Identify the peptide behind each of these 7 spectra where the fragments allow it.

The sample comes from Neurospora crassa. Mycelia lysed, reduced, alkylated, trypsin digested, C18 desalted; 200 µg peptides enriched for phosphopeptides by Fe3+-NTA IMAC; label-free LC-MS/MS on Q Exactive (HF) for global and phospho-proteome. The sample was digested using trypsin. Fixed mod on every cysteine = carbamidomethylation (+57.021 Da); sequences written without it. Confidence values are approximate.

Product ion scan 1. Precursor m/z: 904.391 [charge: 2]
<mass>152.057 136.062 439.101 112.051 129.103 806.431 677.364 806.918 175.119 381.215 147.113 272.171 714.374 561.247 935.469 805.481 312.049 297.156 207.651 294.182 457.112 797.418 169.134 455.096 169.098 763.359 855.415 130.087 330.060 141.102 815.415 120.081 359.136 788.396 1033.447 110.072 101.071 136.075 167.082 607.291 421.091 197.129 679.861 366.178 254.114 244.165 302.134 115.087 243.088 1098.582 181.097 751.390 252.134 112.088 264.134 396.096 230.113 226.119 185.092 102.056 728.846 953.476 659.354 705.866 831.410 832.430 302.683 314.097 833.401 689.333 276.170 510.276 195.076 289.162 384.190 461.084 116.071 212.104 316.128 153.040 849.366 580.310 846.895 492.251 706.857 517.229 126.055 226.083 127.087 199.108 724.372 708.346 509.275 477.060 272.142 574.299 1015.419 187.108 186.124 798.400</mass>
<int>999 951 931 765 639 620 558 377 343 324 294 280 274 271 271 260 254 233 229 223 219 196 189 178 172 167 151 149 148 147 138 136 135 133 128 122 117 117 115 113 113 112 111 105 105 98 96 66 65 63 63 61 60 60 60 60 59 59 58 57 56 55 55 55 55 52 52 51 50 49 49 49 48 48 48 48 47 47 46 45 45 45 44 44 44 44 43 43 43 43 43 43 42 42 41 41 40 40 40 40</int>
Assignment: SPS[Phospho]RQST[Phospho]VQPAQSFK
ID confidence: 40%
Runners-up: SPS[Phospho]RQS[Phospho]TVQPAQSFK (30%); S[Phospho]PSRQS[Phospho]TVQPAQSFK (10%); S[Phospho]PSRQST[Phospho]VQPAQSFK (10%)
Observed mass: 1806.767 Da
Peaks accounted for for the first candidate: 101.07 [immonium Q], 112.09 [immonium R-NH3], 120.08 [immonium F], 129.10 [y1-H2O+], 130.09 [y1-NH3+], 147.11 [y1+], 167.08 [b2-H2O+], 185.09 [b2+], 254.11 [b3-H3PO4+], 276.17 [y2-H2O+], 294.18 [y2+], 381.22 [y3+], 492.25 [y4-NH3+], 509.28 [y4+], 517.23 [b9-H3PO4++], 580.31 [y5+], 659.35 [y6-H2O+], 677.36 [y6+], 679.86 [y12-H3PO4++], 728.85 [y12++], 763.36 [y13-H3PO4++], 788.40 [y7-NH3+], 855.42 [parent-H3PO4++], 1033.45 [b9-H3PO4+]

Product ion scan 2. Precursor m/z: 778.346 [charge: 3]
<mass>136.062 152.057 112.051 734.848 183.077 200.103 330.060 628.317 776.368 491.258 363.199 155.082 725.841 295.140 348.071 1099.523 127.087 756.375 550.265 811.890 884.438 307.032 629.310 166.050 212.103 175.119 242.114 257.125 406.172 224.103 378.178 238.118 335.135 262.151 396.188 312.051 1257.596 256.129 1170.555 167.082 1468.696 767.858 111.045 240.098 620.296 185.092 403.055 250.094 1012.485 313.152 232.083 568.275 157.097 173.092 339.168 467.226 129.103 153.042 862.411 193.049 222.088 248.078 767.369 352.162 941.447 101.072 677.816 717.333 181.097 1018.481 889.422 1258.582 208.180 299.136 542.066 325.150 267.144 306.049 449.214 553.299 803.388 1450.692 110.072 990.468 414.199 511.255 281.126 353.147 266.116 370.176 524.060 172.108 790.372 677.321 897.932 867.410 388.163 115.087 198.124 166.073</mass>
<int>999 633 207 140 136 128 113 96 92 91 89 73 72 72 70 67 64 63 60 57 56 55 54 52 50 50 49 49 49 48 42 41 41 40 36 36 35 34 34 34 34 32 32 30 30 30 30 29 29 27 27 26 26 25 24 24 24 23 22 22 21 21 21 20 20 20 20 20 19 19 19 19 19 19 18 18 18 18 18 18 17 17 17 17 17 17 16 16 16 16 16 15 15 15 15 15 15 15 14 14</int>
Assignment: AQGPSATAT[Phospho]PNSASQQQHQTSR
ID confidence: 95%
Runners-up: none in contention
Modifications: phosphorylation on T9; Calculated monoisotopic mass: 2332.0193 Da; Observed mass: 2332.016 Da; Residues whose order the peaks leave open: A1-Q2, P4-T9, P10-N11
Peaks accounted for: 101.07 [immonium Q], 110.07 [immonium H], 172.11 [a2+], 175.12 [y1+], 183.08 [b2-NH3+], 200.10 [b2+], 224.10 [internal-GPS-H2O], 238.12 [internal-PSA-H2O], 240.10 [b3-NH3+], 242.11 [internal-GPS], 256.13 [internal-PSA], 257.13 [b3+], 262.15 [y2+], 281.13 [internal-PNS-H2O], 299.14 [internal-PNS], 313.15 [internal-GPSA], 363.20 [y3+], 370.18 [y6-NH3++], 491.26 [y4+], 550.27 [y9++], 620.30 [y11-H2O++], 628.32 [y5+], 677.32 [y12-H2O++], 725.84 [y13-H2O++], 734.85 [y13++], 756.38 [y6+], 767.37 [b9-H3PO4+], 776.37 [y14-H3PO4++], 811.89 [y15-H3PO4++], 862.41 [y16-H3PO4++], 867.41 [y7-NH3+], 884.44 [y7+], 897.93 [y17-H3PO4++], 941.45 [y18-H3PO4++], 1012.49 [y8+], 1018.48 [y20-H3PO4++], 1099.52 [y9+], 1170.56 [y10+], 1257.60 [y11+], 1468.70 [y13+]

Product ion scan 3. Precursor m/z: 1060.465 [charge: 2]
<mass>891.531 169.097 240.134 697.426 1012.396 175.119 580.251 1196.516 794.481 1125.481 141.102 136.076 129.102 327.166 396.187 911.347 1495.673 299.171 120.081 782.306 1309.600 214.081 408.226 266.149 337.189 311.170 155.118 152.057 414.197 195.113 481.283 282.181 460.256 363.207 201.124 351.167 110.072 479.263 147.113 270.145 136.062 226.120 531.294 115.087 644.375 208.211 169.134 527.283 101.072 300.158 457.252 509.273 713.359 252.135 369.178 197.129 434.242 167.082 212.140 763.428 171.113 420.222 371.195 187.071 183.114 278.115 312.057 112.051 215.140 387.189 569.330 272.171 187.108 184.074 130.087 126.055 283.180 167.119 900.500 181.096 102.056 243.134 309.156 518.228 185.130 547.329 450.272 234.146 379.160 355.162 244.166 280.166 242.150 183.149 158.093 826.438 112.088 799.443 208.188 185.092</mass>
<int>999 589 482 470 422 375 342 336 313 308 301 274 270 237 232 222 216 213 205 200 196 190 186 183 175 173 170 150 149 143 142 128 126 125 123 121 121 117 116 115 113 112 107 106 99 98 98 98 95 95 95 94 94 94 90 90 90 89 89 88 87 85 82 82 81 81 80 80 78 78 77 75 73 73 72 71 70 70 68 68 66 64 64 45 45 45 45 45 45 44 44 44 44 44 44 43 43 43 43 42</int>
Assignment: S[Phospho]GSISLGELALTESDCSSAR
ID confidence: 40%
Runners-up: SGS[Phospho]ISLGELALTESDCSSAR (40%); SGSIS[Phospho]LGELALTESDCSSAR (15%)
Observed mass: 2118.915 Da
Peaks accounted for for the first candidate: 102.06 [immonium E], 112.09 [immonium R-NH3], 158.09 [y1-NH3+], 175.12 [y1+], 214.08 [b3-H3PO4+], 312.06 [b3+], 327.17 [b4-H3PO4+], 387.19 [internal-SLGE], 414.20 [b5-H3PO4+], 420.22 [y4+], 527.28 [b6-H3PO4+], 580.25 [y5+], 782.31 [y7+], 826.44 [b9-H3PO4+], 911.35 [y8+], 1012.40 [y9+], 1125.48 [y10+], 1196.52 [y11+], 1309.60 [y12+], 1495.67 [y14+]

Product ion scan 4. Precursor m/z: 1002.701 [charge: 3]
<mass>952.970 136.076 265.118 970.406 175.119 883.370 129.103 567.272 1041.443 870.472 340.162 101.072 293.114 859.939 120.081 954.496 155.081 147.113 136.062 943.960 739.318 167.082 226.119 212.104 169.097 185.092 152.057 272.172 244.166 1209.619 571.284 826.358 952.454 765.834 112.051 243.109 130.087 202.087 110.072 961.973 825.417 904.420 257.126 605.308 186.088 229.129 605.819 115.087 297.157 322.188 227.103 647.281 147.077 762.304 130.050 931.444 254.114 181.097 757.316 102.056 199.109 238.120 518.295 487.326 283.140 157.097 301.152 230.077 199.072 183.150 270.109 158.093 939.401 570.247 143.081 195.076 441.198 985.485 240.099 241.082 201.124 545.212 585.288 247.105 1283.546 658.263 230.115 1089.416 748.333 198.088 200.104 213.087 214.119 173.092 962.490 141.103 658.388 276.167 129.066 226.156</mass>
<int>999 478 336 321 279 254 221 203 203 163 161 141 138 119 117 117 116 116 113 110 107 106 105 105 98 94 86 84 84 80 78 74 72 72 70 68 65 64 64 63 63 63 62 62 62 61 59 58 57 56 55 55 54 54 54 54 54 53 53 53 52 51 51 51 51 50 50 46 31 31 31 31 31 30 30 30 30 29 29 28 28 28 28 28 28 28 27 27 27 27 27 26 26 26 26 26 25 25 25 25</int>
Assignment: YEPYRDDDS[Phospho]EEEDGGQASGSGDNMFR
ID confidence: 70%
Runners-up: YEPY[Phospho]RDDDSEEEDGGQASGSGDNMFR (20%)
Observed mass: 3005.081 Da
Peaks accounted for for the first candidate: 101.07 [immonium Q], 102.06 [immonium E], 120.08 [immonium F], 136.08 [immonium Y], 158.09 [y1-NH3+], 175.12 [y1+], 230.08 [internal-DGG], 243.11 [internal-GGQ], 257.13 [internal-GQA], 265.12 [a2+], 293.11 [b2+], 322.19 [y2+], 567.27 [y4+], 647.28 [internal-PYRDD], 739.32 [y6+], 762.30 [internal-PYRDDD], 826.36 [y7+], 883.37 [y8+], 970.41 [y9+], 1041.44 [y10+], 1283.55 [y13+]

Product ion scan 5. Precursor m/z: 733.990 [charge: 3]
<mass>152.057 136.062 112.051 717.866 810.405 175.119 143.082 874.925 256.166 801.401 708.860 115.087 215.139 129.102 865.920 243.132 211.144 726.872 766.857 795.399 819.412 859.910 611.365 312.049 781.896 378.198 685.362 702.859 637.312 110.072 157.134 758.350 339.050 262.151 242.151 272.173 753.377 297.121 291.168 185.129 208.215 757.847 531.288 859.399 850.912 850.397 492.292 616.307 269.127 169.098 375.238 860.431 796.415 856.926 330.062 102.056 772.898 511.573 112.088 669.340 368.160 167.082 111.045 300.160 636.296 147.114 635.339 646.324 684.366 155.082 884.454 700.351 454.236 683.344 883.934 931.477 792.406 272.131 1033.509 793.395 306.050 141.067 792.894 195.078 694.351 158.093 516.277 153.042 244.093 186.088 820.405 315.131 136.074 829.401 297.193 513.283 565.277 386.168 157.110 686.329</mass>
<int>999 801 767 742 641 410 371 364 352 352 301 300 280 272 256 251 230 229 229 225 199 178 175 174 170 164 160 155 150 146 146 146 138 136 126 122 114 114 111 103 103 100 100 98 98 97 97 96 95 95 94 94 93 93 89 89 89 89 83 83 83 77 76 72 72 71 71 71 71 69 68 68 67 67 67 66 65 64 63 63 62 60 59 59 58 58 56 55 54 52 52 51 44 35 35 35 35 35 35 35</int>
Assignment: AALEGGAPGSSHVRNS[Phospho]SS[Phospho]LSR
ID confidence: 25%
Runners-up: AALEGGAPGSSHVRNS[Phospho]S[Phospho]SLSR (25%); AALEGGAPGSS[Phospho]HVRNSS[Phospho]SLSR (5%); AALEGGAPGS[Phospho]S[Phospho]HVRNSSSLSR (5%); something else (40%)
Observed mass: 2198.948 Da
Peaks accounted for for the first candidate: 102.06 [immonium E], 110.07 [immonium H], 112.09 [immonium R-NH3], 115.09 [a2+], 143.08 [b2+], 157.11 [y1-H2O+], 158.09 [y1-NH3+], 175.12 [y1+], 256.17 [b3+], 262.15 [y2+], 375.24 [y3+], 531.29 [y5-H3PO4+], 637.31 [b14-NH3++], 702.86 [b15++], 766.86 [y14-H3PO4++], 793.40 [b10-H2O+], 859.40 [y17-H3PO4++]

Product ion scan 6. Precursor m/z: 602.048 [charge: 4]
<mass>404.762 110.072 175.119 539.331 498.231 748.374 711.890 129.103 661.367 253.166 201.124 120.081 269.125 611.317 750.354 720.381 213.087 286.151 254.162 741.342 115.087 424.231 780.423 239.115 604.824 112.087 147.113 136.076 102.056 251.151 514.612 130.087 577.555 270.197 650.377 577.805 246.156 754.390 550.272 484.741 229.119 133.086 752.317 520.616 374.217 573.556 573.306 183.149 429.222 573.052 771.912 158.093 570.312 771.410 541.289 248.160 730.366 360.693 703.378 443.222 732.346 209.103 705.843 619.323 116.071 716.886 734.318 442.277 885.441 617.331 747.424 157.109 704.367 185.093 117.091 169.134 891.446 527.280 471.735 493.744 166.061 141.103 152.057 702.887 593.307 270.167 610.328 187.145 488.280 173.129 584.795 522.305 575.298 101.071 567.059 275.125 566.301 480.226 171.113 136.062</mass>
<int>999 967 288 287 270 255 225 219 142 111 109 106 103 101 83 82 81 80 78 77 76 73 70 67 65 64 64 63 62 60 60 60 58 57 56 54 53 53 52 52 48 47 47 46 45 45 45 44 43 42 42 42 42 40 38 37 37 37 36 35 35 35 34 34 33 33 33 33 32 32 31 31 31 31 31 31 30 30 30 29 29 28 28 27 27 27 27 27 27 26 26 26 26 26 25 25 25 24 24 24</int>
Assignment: ERPDLHHTLS[Phospho]SEDLRPPAVR
ID confidence: 95%
Runners-up: none in contention
Modifications: phosphorylation on S10; Calculated monoisotopic mass: 2404.1649 Da; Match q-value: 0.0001; Observed mass: 2404.163 Da; Residues whose order the peaks leave open: E1-R2, P3-D4, L9-S10, S11-D13, L14-R15, P17-V19
Peaks accounted for: 102.06 [a1+], 110.07 [immonium H], 112.09 [immonium R-NH3], 157.11 [y1-H2O+], 158.09 [y1-NH3+], 171.11 [internal-AV], 175.12 [y1+], 185.09 [internal-PD-CO], 201.12 [internal-DL-CO], 213.09 [internal-PD], 229.12 [internal-DL], 239.12 [internal-HT], 251.15 [internal-LH], 254.16 [internal-RP], 269.13 [b2-NH3+], 270.17 [y5++], 275.13 [internal-HH], 286.15 [b2+], 404.76 [y7++], 442.28 [y4+], 443.22 [b7++], 484.74 [b8-H2O++], 493.74 [b8++], 498.23 [b4+], 522.31 [y5-NH3+], 539.33 [y5+], 570.31 [y10++], 577.56 [parent-H3PO4++++], 577.81 [parent-H3PO4++++ M+1], 584.80 [b10-H3PO4++], 593.31 [b5-H2O+], 604.82 [y11-H3PO4++], 611.32 [b5+], 661.37 [y12-H3PO4++], 711.89 [y13-H3PO4++], 720.38 [a6+], 730.37 [b6-H2O+], 748.37 [b6+], 750.35 [b13-H3PO4++], 780.42 [y14-H3PO4++], 885.44 [b7+]

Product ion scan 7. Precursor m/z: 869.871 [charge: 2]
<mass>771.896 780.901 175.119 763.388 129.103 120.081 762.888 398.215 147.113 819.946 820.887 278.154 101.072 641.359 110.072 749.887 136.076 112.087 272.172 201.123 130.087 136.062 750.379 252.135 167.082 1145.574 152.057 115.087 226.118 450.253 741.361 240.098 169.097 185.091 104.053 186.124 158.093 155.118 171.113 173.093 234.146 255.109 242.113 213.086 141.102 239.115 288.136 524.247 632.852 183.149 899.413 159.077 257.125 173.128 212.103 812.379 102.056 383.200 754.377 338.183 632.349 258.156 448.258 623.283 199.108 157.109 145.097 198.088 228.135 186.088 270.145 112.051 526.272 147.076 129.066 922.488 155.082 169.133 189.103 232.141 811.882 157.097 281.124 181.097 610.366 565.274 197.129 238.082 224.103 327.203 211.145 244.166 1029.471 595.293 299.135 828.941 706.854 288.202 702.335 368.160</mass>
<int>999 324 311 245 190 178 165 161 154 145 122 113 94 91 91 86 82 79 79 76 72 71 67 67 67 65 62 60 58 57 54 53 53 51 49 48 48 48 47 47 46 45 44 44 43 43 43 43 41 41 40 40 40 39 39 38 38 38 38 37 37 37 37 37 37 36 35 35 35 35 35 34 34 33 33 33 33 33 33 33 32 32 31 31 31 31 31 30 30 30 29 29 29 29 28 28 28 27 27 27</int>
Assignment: RTGT[Phospho]GASQMS[Phospho]LNSLR
ID confidence: 30%
Runners-up: RTGT[Phospho]GASQMSLNS[Phospho]LR (30%); RT[Phospho]GTGASQMS[Phospho]LNSLR (15%); RT[Phospho]GTGASQMSLNS[Phospho]LR (10%); something else (15%)
Observed mass: 1737.727 Da
Peaks accounted for for the first candidate: 101.07 [immonium Q], 104.05 [immonium M], 112.09 [immonium R-NH3], 157.11 [y1-H2O+], 158.09 [y1-NH3+], 175.12 [y1+], 258.16 [b2+], 288.20 [y2+], 398.22 [b4-H3PO4+], 526.27 [b6-H3PO4+], 741.36 [b8-H3PO4+], 820.89 [parent-H3PO4++], 1145.57 [y11-H3PO4+]